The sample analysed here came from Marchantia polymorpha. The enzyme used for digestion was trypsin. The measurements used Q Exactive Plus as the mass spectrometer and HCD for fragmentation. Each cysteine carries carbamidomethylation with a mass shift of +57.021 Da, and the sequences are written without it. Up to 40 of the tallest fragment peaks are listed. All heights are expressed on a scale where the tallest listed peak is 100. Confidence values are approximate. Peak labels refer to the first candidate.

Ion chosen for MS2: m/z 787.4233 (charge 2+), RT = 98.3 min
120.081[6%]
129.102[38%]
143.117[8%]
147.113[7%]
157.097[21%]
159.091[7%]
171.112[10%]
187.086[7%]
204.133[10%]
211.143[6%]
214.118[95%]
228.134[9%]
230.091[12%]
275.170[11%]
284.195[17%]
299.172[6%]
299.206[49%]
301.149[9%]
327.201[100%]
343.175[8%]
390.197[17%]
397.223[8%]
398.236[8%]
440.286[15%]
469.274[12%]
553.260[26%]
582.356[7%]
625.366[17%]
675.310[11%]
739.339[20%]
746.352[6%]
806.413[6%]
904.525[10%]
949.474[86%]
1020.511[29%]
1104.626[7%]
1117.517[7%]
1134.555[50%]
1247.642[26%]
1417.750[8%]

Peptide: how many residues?
14 residues in total.

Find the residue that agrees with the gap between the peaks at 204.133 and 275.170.
With a residue mass of 71.037, alanine (A) matches the gap of 71.037.

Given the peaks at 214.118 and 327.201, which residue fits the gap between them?
The spacing comes out at 113.083. That corresponds to leucine or isoleucine (L/I), residue mass 113.084.

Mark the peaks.
147.113 [y1 +K]; 204.133 [y2 +G]; 275.170 [y3 +A]; 390.197 [y4 +D]; 553.260 [y5 +Y]; 739.339 [y6 +W]; 949.474 [y8 +PL]; 1020.511 [y9 +A]; 1134.555 [y10 +N]; 1247.642 [y11 +I]; 1417.750 [y13 +GL]; 157.097 [b1 +[Carbamyl]-I]; 214.118 [b2 +G]; 327.201 [b3 +L]; 440.286 [b4 +I]; 625.366 [b6 +NA]; 1117.517 [y10-NH3]; 129.102 [a1]; 299.206 [a3]; 143.117 [int. GL-CO]; 171.112 [int. GL]; 211.143 [int. PL]; 228.134 [int. IN]; 284.195 [int. GLI]; 299.172 [int. INA]; 397.223 [int. PLW]; 398.236 [int. GLIN]; 675.310 [int. PLWYD]; 746.352 [int. PLWYDA]; 159.091 [imm W]

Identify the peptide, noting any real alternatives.
#1 [Carbamyl]-IGLINAPLWYDAGK, 0.90

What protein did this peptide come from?
Chlorophyll a-b binding protein, chloroplastic (AXG93_1440s1100, A0A176W1W6), residues 116 to 129.